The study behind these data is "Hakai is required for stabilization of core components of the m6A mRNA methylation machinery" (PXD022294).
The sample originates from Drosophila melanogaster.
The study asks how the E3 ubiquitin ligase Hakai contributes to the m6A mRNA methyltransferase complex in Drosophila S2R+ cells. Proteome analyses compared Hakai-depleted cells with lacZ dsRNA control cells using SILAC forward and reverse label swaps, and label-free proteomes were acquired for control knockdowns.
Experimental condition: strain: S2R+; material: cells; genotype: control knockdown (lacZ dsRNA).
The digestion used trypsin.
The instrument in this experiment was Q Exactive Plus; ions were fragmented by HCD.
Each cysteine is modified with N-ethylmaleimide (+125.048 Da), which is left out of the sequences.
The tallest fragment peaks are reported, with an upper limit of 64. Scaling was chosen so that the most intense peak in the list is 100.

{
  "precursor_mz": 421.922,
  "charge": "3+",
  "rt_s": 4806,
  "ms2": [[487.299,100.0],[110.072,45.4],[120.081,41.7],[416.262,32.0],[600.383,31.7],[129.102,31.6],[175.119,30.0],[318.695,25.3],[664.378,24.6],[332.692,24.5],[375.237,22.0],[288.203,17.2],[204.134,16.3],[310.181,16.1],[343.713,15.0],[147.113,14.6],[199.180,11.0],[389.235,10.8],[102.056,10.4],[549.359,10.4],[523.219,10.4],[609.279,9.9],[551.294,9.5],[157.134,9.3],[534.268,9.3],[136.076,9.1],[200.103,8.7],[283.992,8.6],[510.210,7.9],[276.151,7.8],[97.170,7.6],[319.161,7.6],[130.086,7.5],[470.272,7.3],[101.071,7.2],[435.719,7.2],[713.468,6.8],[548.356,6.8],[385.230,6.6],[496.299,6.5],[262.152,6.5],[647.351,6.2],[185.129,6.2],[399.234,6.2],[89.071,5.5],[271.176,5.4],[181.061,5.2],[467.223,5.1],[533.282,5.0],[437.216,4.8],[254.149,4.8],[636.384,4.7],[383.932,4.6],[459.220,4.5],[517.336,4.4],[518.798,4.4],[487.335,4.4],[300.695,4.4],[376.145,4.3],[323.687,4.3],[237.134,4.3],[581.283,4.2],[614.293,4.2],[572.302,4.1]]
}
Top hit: KVHGELLAQLR
Confidence: 0.99
Elemental formula: C56H98N18O15
Calculated monoisotopic mass: 1262.7459 Da
Matched intensity: 55%
Precursor neutral mass: 1262.744 Da
Peaks accounted for:
Q immonium	101.071
E immonium	102.056
H immonium	110.072
internal-LA-28	157.134
y1	175.119
internal-LA	185.129
internal-AQ	200.103
internal-VH	237.134
y2-17	271.176
b5^2	276.151
y2	288.203
y5^2	300.695
b6-18^2	323.687
b6^2	332.692
b7^2	389.235
y3-17	399.234
y3	416.262
internal-HGEL	437.216
y4-17	470.272
y4	487.299
y9^2	518.798
b5-18	533.282
b5-17	534.268
b5	551.294
y5	600.383
a6	636.384
b6-17	647.351
b6	664.378
y6	713.468